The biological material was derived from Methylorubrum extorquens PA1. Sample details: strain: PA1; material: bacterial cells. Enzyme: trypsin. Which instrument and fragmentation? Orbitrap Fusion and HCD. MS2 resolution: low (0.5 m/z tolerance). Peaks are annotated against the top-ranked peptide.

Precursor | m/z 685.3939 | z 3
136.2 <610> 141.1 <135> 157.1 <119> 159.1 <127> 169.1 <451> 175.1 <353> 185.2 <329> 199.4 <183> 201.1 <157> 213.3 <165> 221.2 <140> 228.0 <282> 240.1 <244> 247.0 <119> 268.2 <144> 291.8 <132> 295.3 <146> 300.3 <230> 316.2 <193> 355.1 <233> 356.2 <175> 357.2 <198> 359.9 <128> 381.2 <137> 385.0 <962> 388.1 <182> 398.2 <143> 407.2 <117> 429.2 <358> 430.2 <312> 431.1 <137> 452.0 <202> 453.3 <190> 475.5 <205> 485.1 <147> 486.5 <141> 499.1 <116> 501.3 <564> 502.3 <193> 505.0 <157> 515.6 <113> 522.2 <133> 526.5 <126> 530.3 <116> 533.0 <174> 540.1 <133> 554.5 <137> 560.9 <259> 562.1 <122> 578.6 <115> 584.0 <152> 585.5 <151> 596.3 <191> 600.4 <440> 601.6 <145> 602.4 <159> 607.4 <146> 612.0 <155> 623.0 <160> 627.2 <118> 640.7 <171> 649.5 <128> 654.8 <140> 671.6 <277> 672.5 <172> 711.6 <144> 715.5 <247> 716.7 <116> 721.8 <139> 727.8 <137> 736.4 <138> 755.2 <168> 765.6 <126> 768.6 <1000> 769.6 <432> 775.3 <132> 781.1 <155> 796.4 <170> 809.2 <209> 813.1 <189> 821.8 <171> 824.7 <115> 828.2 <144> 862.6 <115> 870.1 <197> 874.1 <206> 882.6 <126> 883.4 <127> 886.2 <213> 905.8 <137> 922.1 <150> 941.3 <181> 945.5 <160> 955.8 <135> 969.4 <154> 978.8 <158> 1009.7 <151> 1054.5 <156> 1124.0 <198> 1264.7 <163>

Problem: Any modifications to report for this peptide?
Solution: No, nothing to report.

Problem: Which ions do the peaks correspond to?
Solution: 175.1 y1; 388.1 y4; 501.3 y5; 600.4 y6; 671.6 y7; 768.6 y8; 385.0 y8^2+; 711.6 b7; 824.7 b8; 505.0 b10^2+; 136.2 immonium Y; 502.3 y5 M+1; 601.6 y6 M+1; 769.6 y8 M+1

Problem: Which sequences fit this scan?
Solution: LLAELNGLALDYPAVIAAAR, probability 99%

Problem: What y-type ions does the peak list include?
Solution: y1, y4, y5, y6, y7 and y8.

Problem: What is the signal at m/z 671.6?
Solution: m/z 671.6 is identified as y7, representing the last 7 residues (AVIAAAR), charge 1+.

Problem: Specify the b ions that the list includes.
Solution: b7, b8 and b10.